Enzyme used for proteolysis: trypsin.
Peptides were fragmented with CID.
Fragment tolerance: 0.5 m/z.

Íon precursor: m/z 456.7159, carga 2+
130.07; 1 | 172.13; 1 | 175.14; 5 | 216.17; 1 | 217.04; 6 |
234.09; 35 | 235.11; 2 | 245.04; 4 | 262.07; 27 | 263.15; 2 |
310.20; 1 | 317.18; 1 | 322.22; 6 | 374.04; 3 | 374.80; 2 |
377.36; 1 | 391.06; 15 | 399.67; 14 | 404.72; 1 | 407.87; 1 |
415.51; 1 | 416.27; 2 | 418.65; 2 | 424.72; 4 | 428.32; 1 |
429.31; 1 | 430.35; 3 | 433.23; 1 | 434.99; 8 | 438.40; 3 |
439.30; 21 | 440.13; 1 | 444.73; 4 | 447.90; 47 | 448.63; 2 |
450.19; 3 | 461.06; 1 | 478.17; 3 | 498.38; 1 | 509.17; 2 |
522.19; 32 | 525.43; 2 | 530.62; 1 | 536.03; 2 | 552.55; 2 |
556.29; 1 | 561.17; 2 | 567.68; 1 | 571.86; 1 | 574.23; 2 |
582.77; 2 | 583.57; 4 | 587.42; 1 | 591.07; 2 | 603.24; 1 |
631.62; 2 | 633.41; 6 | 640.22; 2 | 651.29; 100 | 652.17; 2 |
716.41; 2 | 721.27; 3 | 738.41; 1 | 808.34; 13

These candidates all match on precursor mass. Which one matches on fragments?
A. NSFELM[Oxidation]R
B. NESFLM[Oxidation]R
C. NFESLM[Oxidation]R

C = NFESLM[Oxidation]R. Count the b and y ions that match: 7 for A, 8 for B and 11 for C.

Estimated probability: 0.99
Marked peaks:
175.14: y1
234.09: a2
245.04: b2-NH3
262.07: b2
322.22: y2
374.04: b3-NH3
391.06: b3
399.67: y6++
447.90: precursor-H2O++
450.19: a4
478.17: b4
522.19: y4
633.41: y5-H2O
651.29: y5
652.17: y5 13C
721.27: b6-NH3